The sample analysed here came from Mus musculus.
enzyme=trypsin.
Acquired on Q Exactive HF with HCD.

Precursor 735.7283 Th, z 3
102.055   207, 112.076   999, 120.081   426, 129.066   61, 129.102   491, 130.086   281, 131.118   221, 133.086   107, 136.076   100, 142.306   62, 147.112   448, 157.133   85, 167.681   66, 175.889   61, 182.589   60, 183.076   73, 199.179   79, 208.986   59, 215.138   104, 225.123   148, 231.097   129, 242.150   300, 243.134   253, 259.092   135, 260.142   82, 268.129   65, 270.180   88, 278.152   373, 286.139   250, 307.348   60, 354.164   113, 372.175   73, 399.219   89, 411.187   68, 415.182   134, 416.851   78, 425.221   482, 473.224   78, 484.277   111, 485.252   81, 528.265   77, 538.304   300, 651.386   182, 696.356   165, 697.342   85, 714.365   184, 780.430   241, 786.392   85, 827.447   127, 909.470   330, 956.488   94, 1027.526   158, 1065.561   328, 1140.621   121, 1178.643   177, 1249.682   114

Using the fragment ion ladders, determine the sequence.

Precursor: m/z 735.7283; charge: 3+; neutral mass: 2204.163 Da.

Reading from the C-terminal end, the y series starts at water plus a proton (19.018):
y1 147.112: +128.094 = K
y2 278.152: +131.040 = M
y3 425.221: +147.069 = F
y4 538.304: +113.083 = L/I
y5 651.386: +113.082 = L/I
y6 780.430: +129.044 = E
y7 909.470: +129.040 = E
y? 1065.561: +156.091 = tentatively R, or G + V, order unknown
y? 1178.643: +113.082 = L/I
y? 1249.682: +71.039 = A
From the last y ion to the intact peptide (MH+): 955.49 = a stretch that the mass alone does not identify

b fragments, read from the N-terminus, starting with one proton (1.007):
b2 242.150: +241.143 = tentatively L/I + Q, order unknown
b4 484.277: +242.127 = tentatively E + L/I, or K + N, order unknown
b6 714.365: +230.088 = tentatively E + T, order unknown
b7 827.447: +113.082 = L/I
b8 956.488: +129.041 = E
b9 1027.526: +71.038 = A
b10 1140.621: +113.095 = L/I

The steps fix (241.143 Da)(242.127 Da)(230.088 Da)LEAL(156.091 Da)EELLFMK, where a mass stands for residues that they leave open. Each L may be isoleucine.

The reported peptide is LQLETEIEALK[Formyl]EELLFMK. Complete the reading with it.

241.143: LQ, 241.143 by calculation
242.127: LE, 242.127 by calculation
230.088: TE, 230.090 by calculation
156.091: K[Formyl], 156.090 by calculation
Peptide mass: 2204.165 Da (calculated).

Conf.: 0.90
Fragment matches:
- 102.055: imm. E
- 120.081: imm. F
- 129.102: y1-18
- 130.086: y1-17
- 147.112: y1
- 215.138: internal-LE-28
- 225.123: b2-17
- 231.097: internal-ET
- 242.150: b2
- 243.134: internal-LE
- 259.092: internal-EE
- 260.142: y2-18
- 268.129: internal-K[Formyl]E-18
- 270.180: internal-LK[Formyl]
- 278.152: y2
- 286.139: internal-K[Formyl]E
- 354.164: internal-EIE-18
- 372.175: internal-EIE
- 399.219: internal-LK[Formyl]E
- 415.182: internal-K[Formyl]EE
- 425.221: y3
- 473.224: internal-LETE
- 484.277: b4
- 528.265: internal-LK[Formyl]EE
- 538.304: y4
- 651.386: y5
- 696.356: b6-18
- 697.342: b6-17
- 714.365: b6
- 780.430: y6
- 827.447: b7
- 909.470: y7
- 956.488: b8
- 1027.526: b9
- 1065.561: y8
- 1140.621: b10
- 1178.643: y9
- 1249.682: y10